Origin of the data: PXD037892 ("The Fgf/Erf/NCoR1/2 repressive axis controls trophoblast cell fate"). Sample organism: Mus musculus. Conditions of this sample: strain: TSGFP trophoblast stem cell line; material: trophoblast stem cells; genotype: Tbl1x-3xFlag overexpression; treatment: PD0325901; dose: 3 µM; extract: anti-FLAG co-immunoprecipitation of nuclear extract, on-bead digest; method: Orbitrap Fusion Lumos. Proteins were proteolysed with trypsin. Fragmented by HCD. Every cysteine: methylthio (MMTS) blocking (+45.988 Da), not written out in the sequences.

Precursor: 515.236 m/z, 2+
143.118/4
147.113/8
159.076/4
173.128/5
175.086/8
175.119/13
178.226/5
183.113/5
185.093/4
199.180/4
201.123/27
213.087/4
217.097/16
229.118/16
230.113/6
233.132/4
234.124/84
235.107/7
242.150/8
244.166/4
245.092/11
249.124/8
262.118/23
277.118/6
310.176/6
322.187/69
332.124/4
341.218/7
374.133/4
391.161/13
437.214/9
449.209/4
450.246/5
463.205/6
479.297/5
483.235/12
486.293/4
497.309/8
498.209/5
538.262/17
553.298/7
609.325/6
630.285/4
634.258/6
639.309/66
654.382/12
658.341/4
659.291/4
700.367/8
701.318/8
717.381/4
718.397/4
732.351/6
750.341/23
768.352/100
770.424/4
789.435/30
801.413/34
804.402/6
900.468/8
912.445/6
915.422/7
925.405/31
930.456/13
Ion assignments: 175.12 = y1 +R, 322.19 = y2 +F, 437.21 = y3 +D, 538.26 = y4 +T, 639.31 = y5 +T, 768.35 = y6 +E, 915.42 = y7 +F, 262.12 = b2 +NF, 391.16 = b3 +E, 750.34 = y6-H2O, 449.21 = y7-H2O(2+), 245.09 = b2-NH3, 374.13 = b3-NH3, 234.12 = a2, 249.12 = int. FE-CO, 277.12 = int. FE
Peptide call: NFETTDFR
Est. probability: 0.99
PTMs: none
Elemental formula: C45H64N12O16
Cleavages seen: 7 of 7
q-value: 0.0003
From protein: LIM domain only 7 (Lmo7, A0AAQ4VMW3)
Position in protein: 29-36
Neutral mass: 1028.457 Da
Residues whose order the peaks leave open: none
Another precursor seems to contribute: VETFSGVYK, 2+, precursor 515.27. Ions: 147.11 = y1, 229.12 = b2, 310.18 = y2, 553.30 = y5, 700.37 = y6, 801.41 = y7, 930.46 = y8